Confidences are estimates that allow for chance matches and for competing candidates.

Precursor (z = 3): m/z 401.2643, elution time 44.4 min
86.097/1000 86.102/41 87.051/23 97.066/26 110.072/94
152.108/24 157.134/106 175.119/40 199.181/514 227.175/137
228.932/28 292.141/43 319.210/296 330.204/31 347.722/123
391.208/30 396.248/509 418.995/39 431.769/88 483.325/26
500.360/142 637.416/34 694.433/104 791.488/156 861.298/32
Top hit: LILAPGHVLLR
Est. probability: 99%
Elemental formula: C57H100N16O12 | Mass error: +0.3 ppm | Bond coverage: 7 of 10 | Taxon: Caulobacter vibrioides
Annotation:
86.097	imm L/I
110.072	imm H
175.119	y1
199.181	a2
227.175	b2
292.141	internal-PGH
319.210	y5 2+
347.722	y6 2+
391.208	internal-PGHV
396.248	y7 2+
431.769	y8 2+
483.325	y4-NH3
500.360	y4
637.416	y5
694.433	y6
791.488	y7

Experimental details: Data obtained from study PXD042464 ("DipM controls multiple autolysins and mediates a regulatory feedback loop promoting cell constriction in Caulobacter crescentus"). The sample derives from Caulobacter vibrioides. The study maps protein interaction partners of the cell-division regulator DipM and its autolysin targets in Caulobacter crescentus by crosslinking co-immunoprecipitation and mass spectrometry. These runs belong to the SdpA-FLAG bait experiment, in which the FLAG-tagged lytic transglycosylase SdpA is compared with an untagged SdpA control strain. Sample details: strain: NA1000 derivative; material: cells; extract: anti-FLAG co-immunoprecipitation after formaldehyde crosslinking. Proteolytic enzyme: trypsin. Instrument = Q Exactive Plus; fragmentation = HCD.